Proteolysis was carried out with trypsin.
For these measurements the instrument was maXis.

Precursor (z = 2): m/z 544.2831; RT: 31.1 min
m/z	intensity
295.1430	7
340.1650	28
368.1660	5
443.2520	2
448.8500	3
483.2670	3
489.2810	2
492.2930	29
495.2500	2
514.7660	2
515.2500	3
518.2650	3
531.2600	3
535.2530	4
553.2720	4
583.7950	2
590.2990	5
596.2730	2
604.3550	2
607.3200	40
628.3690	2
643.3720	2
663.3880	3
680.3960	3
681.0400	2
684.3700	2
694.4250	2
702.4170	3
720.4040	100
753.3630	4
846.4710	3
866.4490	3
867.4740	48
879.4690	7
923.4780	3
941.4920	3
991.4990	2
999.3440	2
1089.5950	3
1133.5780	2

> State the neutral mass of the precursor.
The m/z less the proton mass (1.00728), all multiplied by 2, is 1086.552 Da.

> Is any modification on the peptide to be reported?
Yes. Modification list: carbamidomethylation on the N-terminus.

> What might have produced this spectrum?
[+57.0215]-YFIDFVAR (fairly confident)

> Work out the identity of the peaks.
[(720.40, "y(6)"), (867.47, "y(7)"), (607.32, "y(5)"), (492.29, "y(4)"), (340.17, "a(2)"), (590.30, "y(5)-NH3"), (596.27, "b(4)")]

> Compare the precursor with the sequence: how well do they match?
Since the calculated m/z is 544.2822, the error works out to +1.7 ppm.

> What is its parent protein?
Kininogen-1 (KNG1, P01042), residues 317 to 324.

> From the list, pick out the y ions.
y4, y5, y6 and y7.